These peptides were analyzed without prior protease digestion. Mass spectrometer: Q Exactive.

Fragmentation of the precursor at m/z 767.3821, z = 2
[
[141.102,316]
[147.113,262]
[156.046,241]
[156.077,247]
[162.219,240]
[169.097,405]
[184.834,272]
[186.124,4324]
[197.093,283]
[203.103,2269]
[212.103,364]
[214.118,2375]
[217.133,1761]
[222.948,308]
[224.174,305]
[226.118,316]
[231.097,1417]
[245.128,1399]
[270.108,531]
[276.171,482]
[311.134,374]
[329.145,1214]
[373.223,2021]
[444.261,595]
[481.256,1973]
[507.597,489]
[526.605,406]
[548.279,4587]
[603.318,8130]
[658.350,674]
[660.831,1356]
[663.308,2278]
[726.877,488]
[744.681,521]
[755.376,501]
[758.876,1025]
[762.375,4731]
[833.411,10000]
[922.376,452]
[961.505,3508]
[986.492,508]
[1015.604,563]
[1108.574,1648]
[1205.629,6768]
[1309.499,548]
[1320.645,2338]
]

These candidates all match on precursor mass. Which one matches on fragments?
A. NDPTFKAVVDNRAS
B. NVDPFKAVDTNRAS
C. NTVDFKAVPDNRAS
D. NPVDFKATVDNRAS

Result: B, NVDPFKAVDTNRAS. Ion matches (b and y): 0 for A, 14 for B, 0 for C and 6 for D.

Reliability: 0.90
Assignments: y5 (548.279), y6 +D (663.308), y7 +V (762.375), y8 +A (833.411), y9 +K (961.505), y9^2 (481.256), y10 +F (1108.574), y11 +P (1205.629), y11^2 (603.318), y12 +D (1320.645), y12^2 (660.831), b2 +NV (214.118), b3 +D (329.145), b9 (986.492), b2-17 (197.093), b3-18 (311.134), b7-17 (755.376), a2 (186.124), prec-17^2 (758.876), internal-PF-28 (217.133), internal-PF (245.128), internal-FK (276.171), internal-PFK (373.223), internal-PFKA (444.261)